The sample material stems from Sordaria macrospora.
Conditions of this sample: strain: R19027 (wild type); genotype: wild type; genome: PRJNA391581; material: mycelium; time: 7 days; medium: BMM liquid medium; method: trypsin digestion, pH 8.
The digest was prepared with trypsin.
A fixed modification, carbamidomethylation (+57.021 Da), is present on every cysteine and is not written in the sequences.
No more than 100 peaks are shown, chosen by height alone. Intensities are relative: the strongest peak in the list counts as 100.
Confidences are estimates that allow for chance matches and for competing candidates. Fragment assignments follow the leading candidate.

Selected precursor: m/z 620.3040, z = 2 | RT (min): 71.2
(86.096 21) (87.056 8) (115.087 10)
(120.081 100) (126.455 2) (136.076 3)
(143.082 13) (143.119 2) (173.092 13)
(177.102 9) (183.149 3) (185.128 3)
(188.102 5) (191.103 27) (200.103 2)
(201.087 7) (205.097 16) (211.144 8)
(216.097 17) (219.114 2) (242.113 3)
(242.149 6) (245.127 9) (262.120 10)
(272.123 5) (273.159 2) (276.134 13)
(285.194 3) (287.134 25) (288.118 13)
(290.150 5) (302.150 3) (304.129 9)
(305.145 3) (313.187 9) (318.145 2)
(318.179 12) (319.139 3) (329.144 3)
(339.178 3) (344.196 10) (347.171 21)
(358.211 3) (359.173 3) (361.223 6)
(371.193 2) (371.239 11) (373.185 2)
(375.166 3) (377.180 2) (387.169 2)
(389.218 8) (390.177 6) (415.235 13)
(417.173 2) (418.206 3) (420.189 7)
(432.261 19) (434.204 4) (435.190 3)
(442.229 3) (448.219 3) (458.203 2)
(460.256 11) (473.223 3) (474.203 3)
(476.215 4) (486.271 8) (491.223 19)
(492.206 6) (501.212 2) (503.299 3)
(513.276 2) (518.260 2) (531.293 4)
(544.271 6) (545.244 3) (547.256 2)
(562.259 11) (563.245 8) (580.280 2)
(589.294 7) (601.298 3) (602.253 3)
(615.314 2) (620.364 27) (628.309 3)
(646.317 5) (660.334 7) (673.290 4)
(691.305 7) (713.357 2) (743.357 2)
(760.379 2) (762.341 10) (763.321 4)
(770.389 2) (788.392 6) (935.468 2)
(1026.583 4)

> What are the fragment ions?
120.081,Imm-F
191.103,y2
287.134,y3-18
347.171,b4
86.096,Imm-L/I
432.261,a5
491.223,y5-18
216.097,int. NT
205.097,int. FG
288.118,y3-17
143.082,b2
173.092,y2-18
276.134,int. AFG
318.179,int. FGL
562.259,y6-18
460.256,b5
262.120,int. FN
762.341,y8-18
115.087,a2
177.102,int. FG-28
389.218,int. AFGL
563.245,y6-17
87.056,Imm-N
420.189,int. GFNT
691.305,y7-18
660.334,b7
201.087,int. AE
390.177,int. AGFN
492.206,y5-17
242.149,int. GLA
788.392,b9
290.150,b3
272.123,int. AEA
188.102,int. NT-28
531.293,b6
434.204,y4-18
763.321,y8-17
435.190,y4-17
329.144,int. AEAG
503.299,a6
185.128,int. LA
305.145,y3
319.139,int. GFN
935.468,b10
713.357,b8-18
371.193,int. GLAE
219.114,int. AF
770.389,b9-18

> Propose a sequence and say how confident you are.
1. AAFGLAEAGFNTA | confident

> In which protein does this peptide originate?
Succinate dehydrogenase [ubiquinone] flavoprotein subunit, mitochondrial (SMACR_01605, A0A8S9A099), residues 77 to 89.

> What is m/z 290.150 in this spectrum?
The ion at m/z 290.150 is b3, corresponding to the first 3 residues (AAF), charge 1+.

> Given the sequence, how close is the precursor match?
Theoretical m/z = 620.3039, thus error = +0.2 ppm.